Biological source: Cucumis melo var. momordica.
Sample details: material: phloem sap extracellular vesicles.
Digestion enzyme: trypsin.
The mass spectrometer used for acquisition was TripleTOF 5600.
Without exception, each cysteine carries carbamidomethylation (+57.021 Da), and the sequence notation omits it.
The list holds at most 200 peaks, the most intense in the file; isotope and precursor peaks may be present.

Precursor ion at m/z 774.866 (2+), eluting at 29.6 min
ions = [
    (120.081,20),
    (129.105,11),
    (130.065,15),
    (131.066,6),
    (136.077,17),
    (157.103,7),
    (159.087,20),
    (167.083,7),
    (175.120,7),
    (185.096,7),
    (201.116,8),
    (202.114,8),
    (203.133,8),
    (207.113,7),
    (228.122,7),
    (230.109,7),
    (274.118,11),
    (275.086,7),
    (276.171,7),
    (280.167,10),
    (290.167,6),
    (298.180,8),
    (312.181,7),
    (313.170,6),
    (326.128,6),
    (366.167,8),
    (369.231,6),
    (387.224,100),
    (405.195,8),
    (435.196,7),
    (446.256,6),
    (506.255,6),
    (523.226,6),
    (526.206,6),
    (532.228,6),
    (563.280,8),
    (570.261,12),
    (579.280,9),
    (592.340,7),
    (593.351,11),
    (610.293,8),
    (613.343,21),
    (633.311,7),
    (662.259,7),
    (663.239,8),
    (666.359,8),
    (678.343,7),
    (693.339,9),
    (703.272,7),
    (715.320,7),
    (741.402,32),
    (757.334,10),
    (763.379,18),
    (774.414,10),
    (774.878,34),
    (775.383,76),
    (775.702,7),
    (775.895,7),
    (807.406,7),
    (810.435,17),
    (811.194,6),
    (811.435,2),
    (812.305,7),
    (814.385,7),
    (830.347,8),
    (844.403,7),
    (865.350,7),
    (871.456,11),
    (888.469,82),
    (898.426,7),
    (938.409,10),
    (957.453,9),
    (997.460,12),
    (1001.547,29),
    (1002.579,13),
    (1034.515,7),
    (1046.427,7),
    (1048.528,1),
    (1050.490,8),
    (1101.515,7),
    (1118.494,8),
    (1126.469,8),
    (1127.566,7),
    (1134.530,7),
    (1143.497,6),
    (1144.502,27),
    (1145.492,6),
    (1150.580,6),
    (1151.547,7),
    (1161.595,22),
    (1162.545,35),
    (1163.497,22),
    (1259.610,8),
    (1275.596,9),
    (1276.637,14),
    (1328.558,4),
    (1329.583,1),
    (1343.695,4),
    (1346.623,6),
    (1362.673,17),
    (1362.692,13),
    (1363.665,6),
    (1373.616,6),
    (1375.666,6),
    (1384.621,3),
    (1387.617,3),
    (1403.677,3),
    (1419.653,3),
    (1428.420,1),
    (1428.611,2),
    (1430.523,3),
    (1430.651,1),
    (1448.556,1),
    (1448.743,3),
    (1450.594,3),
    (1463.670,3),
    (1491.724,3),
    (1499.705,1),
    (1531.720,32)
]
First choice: WSNCIFQSTLHR
Conf.: 90%
Molecular formula: C68H101N21O19S | Monoisotopic mass: 1547.7303 Da | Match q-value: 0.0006 | Protein match: 2-oxoglutarate-dependent dioxygenase (E6C27_scaffold41G00920, A0A5A7V724) | Position in protein: 261-272 | Protein's organism: Cucumis melo | Residues the ladder does not order: S8-L10
Peak labels:
- 175.120: y1
- 312.181: y2
- 613.343: y5
- 741.402: y6
- 888.469: y7
- 1001.547: y8
- 1161.595: y9
- 1362.673: y11
- 274.118: b2
- 871.456: y7-NH3
- 774.878: p²⁺
- 120.081: F immonium
- 1363.665: y11 isotope